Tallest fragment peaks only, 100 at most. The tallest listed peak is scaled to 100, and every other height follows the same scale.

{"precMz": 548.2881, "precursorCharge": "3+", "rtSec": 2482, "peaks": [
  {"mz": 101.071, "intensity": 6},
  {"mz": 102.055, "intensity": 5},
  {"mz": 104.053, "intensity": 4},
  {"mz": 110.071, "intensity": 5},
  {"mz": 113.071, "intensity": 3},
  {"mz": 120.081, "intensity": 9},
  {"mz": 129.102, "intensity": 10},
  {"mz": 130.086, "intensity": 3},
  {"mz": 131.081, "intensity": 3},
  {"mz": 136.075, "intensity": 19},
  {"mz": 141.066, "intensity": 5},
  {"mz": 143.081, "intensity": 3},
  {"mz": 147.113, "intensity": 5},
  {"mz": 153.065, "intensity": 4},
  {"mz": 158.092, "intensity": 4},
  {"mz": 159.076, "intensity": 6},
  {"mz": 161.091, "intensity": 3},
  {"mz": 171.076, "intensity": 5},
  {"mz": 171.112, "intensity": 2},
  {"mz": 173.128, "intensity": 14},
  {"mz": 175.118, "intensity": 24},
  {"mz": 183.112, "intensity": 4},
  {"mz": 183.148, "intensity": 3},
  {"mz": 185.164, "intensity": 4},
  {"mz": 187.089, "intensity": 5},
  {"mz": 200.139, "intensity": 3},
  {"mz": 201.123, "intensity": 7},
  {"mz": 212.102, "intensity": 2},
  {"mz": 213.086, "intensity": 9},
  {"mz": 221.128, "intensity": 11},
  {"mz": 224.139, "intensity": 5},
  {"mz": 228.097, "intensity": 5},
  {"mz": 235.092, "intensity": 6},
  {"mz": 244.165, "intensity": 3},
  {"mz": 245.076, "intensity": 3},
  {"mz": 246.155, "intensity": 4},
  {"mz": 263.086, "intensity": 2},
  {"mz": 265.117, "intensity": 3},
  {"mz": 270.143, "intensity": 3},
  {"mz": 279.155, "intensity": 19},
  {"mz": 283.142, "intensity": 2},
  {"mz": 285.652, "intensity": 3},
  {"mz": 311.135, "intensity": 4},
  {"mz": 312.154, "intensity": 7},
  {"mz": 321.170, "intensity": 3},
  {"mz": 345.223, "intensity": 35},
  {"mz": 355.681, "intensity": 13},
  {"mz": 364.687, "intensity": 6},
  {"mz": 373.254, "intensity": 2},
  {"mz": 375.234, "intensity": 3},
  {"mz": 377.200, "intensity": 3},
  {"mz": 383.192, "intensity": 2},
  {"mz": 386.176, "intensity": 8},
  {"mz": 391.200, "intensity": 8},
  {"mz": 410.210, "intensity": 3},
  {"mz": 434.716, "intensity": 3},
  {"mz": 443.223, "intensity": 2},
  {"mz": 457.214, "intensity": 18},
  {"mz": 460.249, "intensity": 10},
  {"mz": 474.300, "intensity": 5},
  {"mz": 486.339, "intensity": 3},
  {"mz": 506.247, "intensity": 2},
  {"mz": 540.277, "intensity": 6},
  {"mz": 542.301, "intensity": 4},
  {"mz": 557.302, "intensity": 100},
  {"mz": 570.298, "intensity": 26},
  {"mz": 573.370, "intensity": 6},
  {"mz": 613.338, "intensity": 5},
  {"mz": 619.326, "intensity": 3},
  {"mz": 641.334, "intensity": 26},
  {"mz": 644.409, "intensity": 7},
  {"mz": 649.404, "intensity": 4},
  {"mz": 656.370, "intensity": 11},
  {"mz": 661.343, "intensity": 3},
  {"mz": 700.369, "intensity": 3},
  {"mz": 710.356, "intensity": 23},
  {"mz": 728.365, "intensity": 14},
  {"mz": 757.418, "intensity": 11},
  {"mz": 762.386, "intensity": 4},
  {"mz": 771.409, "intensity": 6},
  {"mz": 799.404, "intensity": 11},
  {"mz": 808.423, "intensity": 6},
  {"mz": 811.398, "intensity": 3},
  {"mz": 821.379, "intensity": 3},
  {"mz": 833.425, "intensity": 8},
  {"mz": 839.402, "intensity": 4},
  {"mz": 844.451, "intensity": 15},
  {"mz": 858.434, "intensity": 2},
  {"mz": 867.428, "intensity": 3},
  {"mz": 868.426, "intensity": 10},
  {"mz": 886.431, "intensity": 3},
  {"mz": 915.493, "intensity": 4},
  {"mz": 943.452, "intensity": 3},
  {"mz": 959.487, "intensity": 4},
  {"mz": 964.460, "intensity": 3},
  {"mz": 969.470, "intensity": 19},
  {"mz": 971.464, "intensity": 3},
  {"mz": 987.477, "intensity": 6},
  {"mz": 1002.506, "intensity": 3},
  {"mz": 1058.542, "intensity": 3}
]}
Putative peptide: RNDALASASTVPDVAR 99%
Chemical formula: C67H115N23O25; Cleavages seen: 13 of 15; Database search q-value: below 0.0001; Source protein: RNA-binding protein spenito (nito, Q7KMJ6); Protein positions: 614-629; Precursor neutral mass: 1641.842 Da; Order not shown by the fragments: R1-D3
Fragment matches: 131.08 (internal AS-CO), 141.07 (internal AS-H2O), 158.09 (y1-NH3), 159.08 (internal AS), 171.11 (internal VA), 173.13 (internal TV-CO), 175.12 (y1), 183.11 (internal TV-H2O), 201.12 (internal TV), 213.09 (internal PD), 246.16 (y2), 279.16 (y5++), 285.65 (b5++), 312.15 (internal VPD), 321.17 (b6++), 345.22 (y3), 355.68 (b7-H2O++), 364.69 (b7++), 383.19 (internal PDVA), 386.18 (b3), 391.20 (b8-H2O++), 434.72 (b9-H2O++), 443.22 (y4-NH3), 457.21 (b4), 460.25 (y4), 540.28 (y5-NH3), 542.30 (a5), 557.30 (y5), 570.30 (b5), 613.34 (a6), 641.33 (b6), 656.37 (y6), 700.37 (a7), 710.36 (b7-H2O), 728.37 (b7), 757.42 (y7), 771.41 (a8), 799.40 (b8), 844.45 (y8), 858.43 (a9), 868.43 (b9-H2O), 886.43 (b9), 915.49 (y9), 959.49 (a10), 969.47 (b10-H2O), 987.48 (b10)

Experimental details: In terms of species, the sample is from Drosophila melanogaster. For digestion, trypsin was used. Acquisition details: instrument Q Exactive, fragmentation HCD.